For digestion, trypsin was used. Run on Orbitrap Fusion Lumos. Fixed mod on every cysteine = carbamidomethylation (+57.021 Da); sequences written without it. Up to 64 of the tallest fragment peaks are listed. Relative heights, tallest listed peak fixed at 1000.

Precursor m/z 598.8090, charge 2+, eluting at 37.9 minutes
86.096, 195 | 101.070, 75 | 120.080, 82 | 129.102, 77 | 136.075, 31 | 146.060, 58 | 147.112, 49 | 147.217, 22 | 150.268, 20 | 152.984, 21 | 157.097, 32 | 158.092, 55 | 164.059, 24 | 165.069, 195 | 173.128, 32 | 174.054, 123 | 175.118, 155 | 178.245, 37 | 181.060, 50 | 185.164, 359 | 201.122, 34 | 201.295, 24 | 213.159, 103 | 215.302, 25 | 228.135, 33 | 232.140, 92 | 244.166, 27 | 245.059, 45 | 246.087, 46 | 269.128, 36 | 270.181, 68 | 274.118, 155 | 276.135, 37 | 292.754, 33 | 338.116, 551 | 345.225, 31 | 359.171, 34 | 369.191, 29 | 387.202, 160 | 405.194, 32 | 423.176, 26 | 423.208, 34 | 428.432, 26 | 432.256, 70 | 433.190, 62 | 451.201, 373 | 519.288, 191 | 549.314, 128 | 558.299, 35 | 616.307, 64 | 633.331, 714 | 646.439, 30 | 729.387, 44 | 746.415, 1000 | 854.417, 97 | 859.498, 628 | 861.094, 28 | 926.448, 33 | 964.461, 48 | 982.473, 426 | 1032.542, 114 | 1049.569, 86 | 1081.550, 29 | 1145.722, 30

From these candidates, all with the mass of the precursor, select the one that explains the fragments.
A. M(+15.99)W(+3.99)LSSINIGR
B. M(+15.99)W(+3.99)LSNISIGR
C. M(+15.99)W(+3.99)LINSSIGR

Result: C, M(+15.99)W(+3.99)LINSSIGR.

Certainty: probable
Peak labels:
- 86.096: immonium L/I
- 158.092: y1-NH3+
- 173.128: internal SI-CO
- 175.118: y1+
- 201.122: internal SI
- 228.135: internal IN
- 232.140: y2+
- 274.118: b2-CH4SO+
- 338.116: b2+
- 345.225: y3+
- 387.202: b3-CH4SO+
- 423.208: a3+
- 432.256: y4+
- 433.190: b3-H2O+
- 451.201: b3+
- 519.288: y5+
- 616.307: y6-NH3+
- 633.331: y6+
- 729.387: y7-NH3+
- 746.415: y7+
- 859.498: y8+
- 1032.542: y9-NH3+
- 1049.569: y9+